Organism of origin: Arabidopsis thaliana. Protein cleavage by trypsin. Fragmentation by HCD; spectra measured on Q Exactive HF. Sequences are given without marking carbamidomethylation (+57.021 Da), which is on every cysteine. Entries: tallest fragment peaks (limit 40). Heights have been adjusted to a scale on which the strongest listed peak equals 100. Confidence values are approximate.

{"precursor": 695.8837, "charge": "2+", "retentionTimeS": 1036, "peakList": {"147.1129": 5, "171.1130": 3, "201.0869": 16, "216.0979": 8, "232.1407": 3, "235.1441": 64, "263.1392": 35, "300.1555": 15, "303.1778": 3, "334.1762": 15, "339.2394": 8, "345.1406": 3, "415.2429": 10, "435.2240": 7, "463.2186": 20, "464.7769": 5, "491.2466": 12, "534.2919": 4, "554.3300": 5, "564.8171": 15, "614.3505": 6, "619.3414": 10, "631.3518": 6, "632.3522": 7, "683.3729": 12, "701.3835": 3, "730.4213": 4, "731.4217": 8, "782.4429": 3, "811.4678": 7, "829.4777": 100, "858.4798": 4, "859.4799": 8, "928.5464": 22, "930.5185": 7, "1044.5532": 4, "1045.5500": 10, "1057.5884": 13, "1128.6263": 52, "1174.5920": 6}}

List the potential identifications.
YVAEVPLKGSAEK
How sure: very strong

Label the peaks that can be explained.
147.1129,y1
491.2466,y5
619.3414,y6
829.4777,y8
415.2429,y8^2+
928.5464,y9
464.7769,y9^2+
1057.5884,y10
1128.6263,y11
564.8171,y11^2+
614.3505,y12^2+
263.1392,b2
334.1762,b3
463.2186,b4
811.4678,y8-18
235.1441,a2
435.2240,a4
171.1130,int VA
201.0869,int AE
216.0979,int GSA
300.1555,int VAE
339.2394,int PLK
345.1406,int GSAE
554.3300,int PLKGSA

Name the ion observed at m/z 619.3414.
The ion y6 gives the peak at m/z 619.3414; it corresponds to the last 6 residues (KGSAEK), charge 1+.

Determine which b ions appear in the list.
b2, b3 and b4.

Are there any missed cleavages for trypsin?
The count is 1, after K8.